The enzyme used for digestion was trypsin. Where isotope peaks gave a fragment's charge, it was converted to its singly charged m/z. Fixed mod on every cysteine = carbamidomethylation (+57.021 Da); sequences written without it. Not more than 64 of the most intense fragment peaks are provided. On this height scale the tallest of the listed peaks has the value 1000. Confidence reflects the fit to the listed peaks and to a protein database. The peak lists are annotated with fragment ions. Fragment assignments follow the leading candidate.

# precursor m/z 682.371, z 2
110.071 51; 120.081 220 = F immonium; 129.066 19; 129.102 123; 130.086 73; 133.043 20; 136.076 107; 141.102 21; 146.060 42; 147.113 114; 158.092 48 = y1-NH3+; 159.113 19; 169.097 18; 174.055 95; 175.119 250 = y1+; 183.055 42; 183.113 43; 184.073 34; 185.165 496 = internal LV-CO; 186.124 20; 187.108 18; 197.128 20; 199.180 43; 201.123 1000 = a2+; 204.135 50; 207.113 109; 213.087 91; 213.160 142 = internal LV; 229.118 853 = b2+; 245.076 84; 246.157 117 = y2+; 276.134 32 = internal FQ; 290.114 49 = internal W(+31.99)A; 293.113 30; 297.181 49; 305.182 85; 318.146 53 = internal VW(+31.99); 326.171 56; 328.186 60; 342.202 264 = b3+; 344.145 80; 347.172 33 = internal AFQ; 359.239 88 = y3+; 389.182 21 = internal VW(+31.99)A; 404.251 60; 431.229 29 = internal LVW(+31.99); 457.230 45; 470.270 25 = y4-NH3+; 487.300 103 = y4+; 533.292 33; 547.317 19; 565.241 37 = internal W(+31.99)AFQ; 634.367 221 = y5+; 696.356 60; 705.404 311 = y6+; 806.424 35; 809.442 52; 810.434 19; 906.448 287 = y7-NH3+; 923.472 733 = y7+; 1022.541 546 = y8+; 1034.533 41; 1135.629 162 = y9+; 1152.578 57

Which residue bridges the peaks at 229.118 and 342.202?
Taking the difference yields 113.084, in agreement with leucine or isoleucine (L/I), residue mass 113.084.

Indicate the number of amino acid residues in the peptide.
It has 11 residues.

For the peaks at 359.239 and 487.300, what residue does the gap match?
A gap of 128.061 fits glutamine (Q), residue mass 128.059.

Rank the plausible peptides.
DLLVW(+31.99)AFQIAR
Match probability: 90%

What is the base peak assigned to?
Assignment for m/z 201.123: a2+, i.e. the first 2 residues (DL), charge 1+, minus CO.

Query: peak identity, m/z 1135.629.
The peak at m/z 1135.629 is assigned to y9+, which represents the last 9 residues (LVWAFQIAR), charge 1+.